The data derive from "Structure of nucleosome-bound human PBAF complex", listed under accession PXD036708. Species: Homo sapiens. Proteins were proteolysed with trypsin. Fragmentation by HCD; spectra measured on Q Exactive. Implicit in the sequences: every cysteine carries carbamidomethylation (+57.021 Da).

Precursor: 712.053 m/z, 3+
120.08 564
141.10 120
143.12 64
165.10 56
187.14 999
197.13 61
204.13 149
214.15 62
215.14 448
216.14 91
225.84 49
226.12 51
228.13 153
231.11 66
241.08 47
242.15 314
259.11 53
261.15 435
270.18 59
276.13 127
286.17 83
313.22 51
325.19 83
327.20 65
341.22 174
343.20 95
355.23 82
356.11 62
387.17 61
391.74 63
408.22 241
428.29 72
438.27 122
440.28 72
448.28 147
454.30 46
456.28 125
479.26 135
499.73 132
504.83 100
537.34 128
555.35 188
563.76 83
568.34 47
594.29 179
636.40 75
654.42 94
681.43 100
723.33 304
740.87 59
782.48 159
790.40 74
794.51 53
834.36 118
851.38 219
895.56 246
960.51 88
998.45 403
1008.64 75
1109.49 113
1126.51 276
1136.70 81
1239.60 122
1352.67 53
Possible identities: not identified